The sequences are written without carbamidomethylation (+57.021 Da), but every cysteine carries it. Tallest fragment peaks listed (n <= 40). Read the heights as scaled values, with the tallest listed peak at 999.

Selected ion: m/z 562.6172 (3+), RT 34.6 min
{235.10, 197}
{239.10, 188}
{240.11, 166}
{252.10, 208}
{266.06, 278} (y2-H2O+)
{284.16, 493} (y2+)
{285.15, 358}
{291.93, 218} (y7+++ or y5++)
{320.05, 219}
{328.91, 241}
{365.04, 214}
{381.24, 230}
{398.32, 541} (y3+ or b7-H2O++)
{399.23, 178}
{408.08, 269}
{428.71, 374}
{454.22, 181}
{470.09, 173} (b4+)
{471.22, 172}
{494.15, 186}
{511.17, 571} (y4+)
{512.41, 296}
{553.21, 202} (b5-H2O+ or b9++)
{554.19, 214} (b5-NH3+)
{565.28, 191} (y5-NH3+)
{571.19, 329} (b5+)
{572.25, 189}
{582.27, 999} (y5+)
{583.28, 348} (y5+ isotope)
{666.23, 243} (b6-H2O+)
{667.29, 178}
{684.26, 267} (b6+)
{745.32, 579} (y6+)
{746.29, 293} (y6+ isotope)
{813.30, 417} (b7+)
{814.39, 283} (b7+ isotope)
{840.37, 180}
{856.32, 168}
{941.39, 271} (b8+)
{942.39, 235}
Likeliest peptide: ANFHTLEQYALNHK (0.99)
Modifications: none
Monoisotopic mass: 1684.8322 Da
Precursor mass error: -1.4 ppm
Matched intensity: 60%
Backbone bonds with an ion: 8 of 13
From protein: Xylose isomerase (xylA, P0CI80)
Residues: 409-422
Protein's organism: Bacillus subtilis

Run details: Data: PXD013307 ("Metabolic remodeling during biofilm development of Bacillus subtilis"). The sample comes from Bacillus subtilis subsp. subtilis NCIB 3610 = ATCC 6051 = DSM 10. Protease for the digest: trypsin. Acquired with HCD fragmentation. Low-resolution MS/MS; allow 0.5 m/z on fragment masses.